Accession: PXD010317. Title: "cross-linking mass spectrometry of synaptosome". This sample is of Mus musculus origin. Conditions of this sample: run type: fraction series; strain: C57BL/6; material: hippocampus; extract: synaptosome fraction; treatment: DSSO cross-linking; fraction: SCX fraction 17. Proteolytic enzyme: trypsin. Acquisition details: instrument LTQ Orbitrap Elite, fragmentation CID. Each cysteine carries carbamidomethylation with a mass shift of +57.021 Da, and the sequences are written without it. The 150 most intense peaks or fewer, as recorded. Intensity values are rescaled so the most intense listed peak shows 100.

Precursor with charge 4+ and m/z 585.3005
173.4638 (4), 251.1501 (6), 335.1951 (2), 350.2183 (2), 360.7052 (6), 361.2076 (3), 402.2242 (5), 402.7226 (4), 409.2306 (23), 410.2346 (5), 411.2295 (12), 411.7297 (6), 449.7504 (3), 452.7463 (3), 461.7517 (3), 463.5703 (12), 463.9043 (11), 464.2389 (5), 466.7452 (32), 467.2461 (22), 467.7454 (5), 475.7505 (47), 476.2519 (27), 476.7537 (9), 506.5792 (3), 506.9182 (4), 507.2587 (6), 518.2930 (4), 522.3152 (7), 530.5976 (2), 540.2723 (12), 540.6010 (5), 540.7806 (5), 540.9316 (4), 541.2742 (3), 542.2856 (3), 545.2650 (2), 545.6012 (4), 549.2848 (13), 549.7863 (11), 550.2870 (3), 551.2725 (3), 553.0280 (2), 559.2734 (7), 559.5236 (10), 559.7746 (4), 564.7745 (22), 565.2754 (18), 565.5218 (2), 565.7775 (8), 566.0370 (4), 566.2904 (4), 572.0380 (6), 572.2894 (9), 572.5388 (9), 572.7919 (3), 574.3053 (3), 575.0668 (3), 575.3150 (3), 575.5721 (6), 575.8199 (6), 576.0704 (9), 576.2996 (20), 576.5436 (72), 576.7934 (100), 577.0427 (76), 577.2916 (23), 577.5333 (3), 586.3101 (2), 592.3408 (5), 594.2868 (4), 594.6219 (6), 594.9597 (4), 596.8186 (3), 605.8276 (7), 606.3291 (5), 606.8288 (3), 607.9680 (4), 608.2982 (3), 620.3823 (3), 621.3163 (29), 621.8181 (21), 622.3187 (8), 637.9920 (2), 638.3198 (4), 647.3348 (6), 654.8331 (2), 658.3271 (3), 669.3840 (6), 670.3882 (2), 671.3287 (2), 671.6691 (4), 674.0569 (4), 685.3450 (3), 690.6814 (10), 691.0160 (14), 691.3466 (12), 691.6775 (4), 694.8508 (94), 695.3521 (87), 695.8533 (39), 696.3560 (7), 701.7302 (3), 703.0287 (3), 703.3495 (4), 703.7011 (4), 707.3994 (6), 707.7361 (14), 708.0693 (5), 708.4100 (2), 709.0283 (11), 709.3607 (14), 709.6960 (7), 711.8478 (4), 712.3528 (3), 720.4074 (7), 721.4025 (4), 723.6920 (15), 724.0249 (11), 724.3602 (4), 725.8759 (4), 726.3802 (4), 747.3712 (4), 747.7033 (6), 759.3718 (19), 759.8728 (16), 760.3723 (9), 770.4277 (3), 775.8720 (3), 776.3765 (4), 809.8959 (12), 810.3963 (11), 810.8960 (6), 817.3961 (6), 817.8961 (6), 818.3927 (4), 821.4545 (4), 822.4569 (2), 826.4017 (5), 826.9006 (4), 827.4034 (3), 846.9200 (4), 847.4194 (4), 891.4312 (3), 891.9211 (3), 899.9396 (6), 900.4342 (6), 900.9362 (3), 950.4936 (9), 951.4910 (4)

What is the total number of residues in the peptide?
Its length is 19 residues.

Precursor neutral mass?
2337.173 Da, calculated as (m/z − 1.00728) × 4.

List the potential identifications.
IHVIEQTEFIDDQTFLPHR
Reliability: high, 99%

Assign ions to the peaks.
b2	251.1501
y5^2+	335.1951
b3	350.2183
b6^2+	360.7052
b6^2+ iso1	361.2076
b7-H2O^2+	402.2242
b7-H2O^2+ iso1	402.7226
y3	409.2306
y3 iso1	410.2346
b7^2+	411.2295
b7^2+ iso1	411.7297
y7^2+	449.7504
y11^3+	463.5703
y11^3+ iso1	463.9043
y11^3+ iso2	464.2389
b8-H2O^2+	466.7452
b8-H2O^2+ iso1	467.2461
b8-H2O^2+ iso2	467.7454
b8^2+	475.7505
b8^2+ iso1	476.2519
b8^2+ iso2	476.7537
y12^3+	506.5792
y12^3+ iso1	506.9182
y8^2+	507.2587
y4	522.3152
y13^3+	540.2723
b9^2+	549.2848
b9^2+ iso1	549.7863
b9^2+ iso2	550.2870
y9^2+	564.7745
y9^2+ iso1	565.2754
y9^2+ iso2	565.7775
b5	592.3408
b10-H2O^2+	596.8186
b10^2+	605.8276
b10^2+ iso1	606.3291
b10^2+ iso2	606.8288
y10^2+	621.3163
y10^2+ iso1	621.8181
y10^2+ iso2	622.3187
b11-NH3^2+	654.8331
y5	669.3840
y5 iso1	670.3882
y11^2+	694.8508
y11^2+ iso1	695.3521
y11^2+ iso2	695.8533
y11^2+ iso3	696.3560
b12-H2O^2+	711.8478
b12-H2O^2+ iso1	712.3528
b6	720.4074
y12^2+	759.3718
y12^2+ iso1	759.8728
y12^2+ iso2	760.3723
y6	770.4277
b13-H2O^2+	775.8720
b13-NH3^2+	776.3765
y13^2+	809.8959
y13^2+ iso1	810.3963
y13^2+ iso2	810.8960
b7	821.4545
b7 iso1	822.4569
b14-H2O^2+	826.4017
b14-H2O^2+ iso1	826.9006
b14-H2O^2+ iso2	827.4034
b15-H2O^2+	899.9396
b15-H2O^2+ iso1	900.4342
b15-H2O^2+ iso2	900.9362
b8	950.4936
b8 iso1	951.4910

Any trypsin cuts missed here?
Missed cleavages: none.

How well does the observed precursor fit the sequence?
theoretical_mz=585.3011; error=-1.0 ppm.

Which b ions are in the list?
b2, b3, b5, b6, b7, b8, b9 and b10.